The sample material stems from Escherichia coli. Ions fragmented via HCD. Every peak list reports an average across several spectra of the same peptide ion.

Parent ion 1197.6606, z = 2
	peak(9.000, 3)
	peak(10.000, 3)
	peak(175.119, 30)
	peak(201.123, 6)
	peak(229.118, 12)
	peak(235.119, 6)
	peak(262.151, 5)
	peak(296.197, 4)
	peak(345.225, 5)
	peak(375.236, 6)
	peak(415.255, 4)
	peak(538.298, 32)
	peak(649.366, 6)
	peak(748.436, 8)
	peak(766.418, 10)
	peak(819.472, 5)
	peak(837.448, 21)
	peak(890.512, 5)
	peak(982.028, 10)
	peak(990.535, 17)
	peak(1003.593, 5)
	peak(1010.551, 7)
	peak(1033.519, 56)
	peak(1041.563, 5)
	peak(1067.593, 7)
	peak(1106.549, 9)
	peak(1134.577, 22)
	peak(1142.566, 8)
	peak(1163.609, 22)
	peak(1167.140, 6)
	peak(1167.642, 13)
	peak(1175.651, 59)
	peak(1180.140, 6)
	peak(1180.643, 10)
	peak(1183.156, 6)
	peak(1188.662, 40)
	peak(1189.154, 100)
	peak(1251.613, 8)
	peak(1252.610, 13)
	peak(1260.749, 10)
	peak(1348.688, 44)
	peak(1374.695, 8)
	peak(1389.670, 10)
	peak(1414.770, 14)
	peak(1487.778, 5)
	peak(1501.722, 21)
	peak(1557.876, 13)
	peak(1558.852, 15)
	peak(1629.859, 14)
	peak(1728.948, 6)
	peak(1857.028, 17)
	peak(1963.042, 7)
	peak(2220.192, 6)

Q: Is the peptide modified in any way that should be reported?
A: No, none to report.

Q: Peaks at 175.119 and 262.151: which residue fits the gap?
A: The peaks are 87.032 apart, matching serine (S) with residue mass 87.032.

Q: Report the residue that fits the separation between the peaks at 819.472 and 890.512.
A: The interval measures 71.040 and matches alanine (A), residue mass 71.037.

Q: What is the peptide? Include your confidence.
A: {"VTITPHVAAITRPAEAVEYISR": "confident"}

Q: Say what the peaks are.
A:
175.119 → y1
201.123 → b2
229.118 → internal VE
235.119 → internal PH
262.151 → y2
296.197 → b3-18
375.236 → y3
415.255 → b4
538.298 → y4
649.366 → b6
748.436 → b7
819.472 → b8
837.448 → y7
890.512 → b9
982.028 → y18-17^2
990.535 → y18^2
1003.593 → b10
1010.551 → b19^2
1134.577 → y10
1188.662 → p-18^2
1189.154 → p-17^2
1260.749 → b12
1374.695 → y12-17
1487.778 → y13-17
1557.876 → b15
1629.859 → y15-17
1857.028 → b18
1963.042 → y18-17
2220.192 → b21

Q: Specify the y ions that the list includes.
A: y1, y2, y3, y4, y7, y10 and y18.

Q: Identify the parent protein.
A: Glyoxylate/hydroxypyruvate reductase A (ghrA, P75913), residues 270 to 291.

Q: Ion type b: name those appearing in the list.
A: b2, b4, b6, b7, b8, b9, b10, b12, b15, b18, b19 and b21.